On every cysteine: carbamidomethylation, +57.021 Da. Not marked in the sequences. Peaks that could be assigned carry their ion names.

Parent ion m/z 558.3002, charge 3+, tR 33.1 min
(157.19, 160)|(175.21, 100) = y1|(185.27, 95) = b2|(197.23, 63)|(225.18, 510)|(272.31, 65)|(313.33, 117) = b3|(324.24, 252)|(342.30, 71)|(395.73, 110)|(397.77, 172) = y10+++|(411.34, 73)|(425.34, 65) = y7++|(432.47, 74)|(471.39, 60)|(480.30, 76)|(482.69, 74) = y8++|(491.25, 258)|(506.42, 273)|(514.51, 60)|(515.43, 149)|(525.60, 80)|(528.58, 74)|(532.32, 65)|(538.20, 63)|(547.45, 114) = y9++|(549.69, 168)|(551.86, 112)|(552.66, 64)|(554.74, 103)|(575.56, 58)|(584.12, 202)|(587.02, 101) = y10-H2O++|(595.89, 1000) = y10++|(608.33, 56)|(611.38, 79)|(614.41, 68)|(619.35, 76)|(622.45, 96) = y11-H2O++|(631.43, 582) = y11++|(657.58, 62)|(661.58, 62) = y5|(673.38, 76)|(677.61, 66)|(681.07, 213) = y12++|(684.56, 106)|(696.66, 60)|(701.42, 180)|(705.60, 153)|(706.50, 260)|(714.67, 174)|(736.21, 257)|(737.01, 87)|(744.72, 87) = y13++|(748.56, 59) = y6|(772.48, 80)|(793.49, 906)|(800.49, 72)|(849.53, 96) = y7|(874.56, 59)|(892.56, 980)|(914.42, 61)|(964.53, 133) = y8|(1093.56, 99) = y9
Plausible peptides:
  ALQVAPEDTSTKKER - 99%
Modified residues: none
Molecular formula: C70H121N21O26
Calculated mass: 1671.8792 Da
Mass error: -0.2 ppm
Share of listed intensity explained: 31%
Cleavages seen: 10 of 14
Protein's organism: Pogona vitticeps
Residues the ladder does not order: A1-L2, T11-E14

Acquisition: The sample was prepared from Pogona vitticeps. Digestion of the proteins employed trypsin. MS used: Orbitrap Fusion Lumos. Expect fragment mass errors of up to 0.5 m/z.